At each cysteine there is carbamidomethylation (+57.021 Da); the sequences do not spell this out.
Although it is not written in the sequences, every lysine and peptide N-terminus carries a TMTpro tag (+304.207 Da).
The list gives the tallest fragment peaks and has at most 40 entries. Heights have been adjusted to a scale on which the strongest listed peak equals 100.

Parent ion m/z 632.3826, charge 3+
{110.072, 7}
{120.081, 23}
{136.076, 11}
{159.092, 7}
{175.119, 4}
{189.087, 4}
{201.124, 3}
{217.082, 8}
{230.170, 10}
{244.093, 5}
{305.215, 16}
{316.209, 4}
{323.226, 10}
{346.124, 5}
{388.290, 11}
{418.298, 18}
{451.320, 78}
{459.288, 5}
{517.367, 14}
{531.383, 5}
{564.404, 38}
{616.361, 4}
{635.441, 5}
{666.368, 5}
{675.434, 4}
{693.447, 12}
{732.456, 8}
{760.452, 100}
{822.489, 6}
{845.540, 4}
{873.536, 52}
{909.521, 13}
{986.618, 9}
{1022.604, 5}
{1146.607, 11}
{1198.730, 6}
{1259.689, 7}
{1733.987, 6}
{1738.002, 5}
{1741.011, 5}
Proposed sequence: LVNEILSEELK, probability 0.99
PTMs: only the fixed ones; Elemental formula: C73[13C]14H149N15[15N]4O26; Mass error: -0.7 ppm; Bond coverage: 9 of 10; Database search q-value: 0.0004; Species: Python bivittatus; Precursor neutral mass: 1894.126 Da; Residues the ladder does not order: N3-E4
Peak identities: {"189.087": "SE-CO internal", "201.124": "LS internal", "217.082": "SE internal", "244.093": "NE internal", "305.215": "tag ion", "346.124": "SEE internal", "418.298": "b1", "451.320": "y1", "517.367": "b2", "564.404": "y2", "675.434": "y3-H2O", "693.447": "y3", "732.456": "a4", "760.452": "b4", "822.489": "y4", "845.540": "a5", "873.536": "b5", "909.521": "y5", "986.618": "b6", "1022.604": "y6"}

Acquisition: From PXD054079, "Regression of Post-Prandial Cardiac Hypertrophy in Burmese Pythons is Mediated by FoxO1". The origin of the sample is Python bivittatus. Sample details: material: heart ventricle tissue; mixed: pooled feeding timepoints (TMT multiplex). Digestion enzyme: trypsin. Measured on Q Exactive HF-X. Fragment peaks have been charge-reduced to 1+ wherever their charge could be determined.